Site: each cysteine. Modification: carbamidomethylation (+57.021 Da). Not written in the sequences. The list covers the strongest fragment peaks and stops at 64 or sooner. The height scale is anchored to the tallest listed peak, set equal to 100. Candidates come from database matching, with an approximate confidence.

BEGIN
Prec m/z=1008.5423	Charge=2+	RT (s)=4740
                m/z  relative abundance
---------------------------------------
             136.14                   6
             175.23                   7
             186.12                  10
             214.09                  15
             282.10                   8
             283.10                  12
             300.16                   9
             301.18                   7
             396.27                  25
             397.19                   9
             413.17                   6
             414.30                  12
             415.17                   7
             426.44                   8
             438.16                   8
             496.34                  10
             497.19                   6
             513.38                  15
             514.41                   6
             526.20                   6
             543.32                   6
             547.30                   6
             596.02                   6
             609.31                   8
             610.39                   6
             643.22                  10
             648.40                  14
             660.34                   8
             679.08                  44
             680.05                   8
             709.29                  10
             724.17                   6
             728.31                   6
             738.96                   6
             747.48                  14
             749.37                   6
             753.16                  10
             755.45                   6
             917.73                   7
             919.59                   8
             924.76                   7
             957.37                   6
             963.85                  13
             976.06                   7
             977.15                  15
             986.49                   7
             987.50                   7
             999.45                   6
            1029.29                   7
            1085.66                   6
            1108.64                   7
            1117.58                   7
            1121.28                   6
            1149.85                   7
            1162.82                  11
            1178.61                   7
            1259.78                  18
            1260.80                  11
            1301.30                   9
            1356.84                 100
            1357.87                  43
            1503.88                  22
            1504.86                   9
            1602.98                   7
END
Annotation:
547.30: y7
648.40: y8
747.48: y9
919.59: y11
1162.82: y14
1259.78: y15
1356.84: y16
679.08: y16^2
1503.88: y17
1602.98: y18
214.09: b2
301.18: b3
414.30: b4
513.38: b5
660.34: b6
283.10: b3-H2O
396.27: b4-H2O
496.34: b5-NH3
186.12: a2 or y2-H2O
514.41: b5+i
1260.80: y15+i
1357.87: y16+i
1504.86: y17+i
Peptide: NVSLVFPPGSVTAVTGASGAGK, almost certain
Modified residues: none | Elemental formula: C89H146N24O29 | Theoretical neutral mass: 2015.0688 Da | Intensity explained: 58% | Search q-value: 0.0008

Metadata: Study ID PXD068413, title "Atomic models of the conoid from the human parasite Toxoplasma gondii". Sampled organism(s): Toxoplasma gondii. The proteins underwent trypsin digestion. The instrument in this experiment was Orbitrap Eclipse. Expect fragment mass errors of up to 0.5 m/z.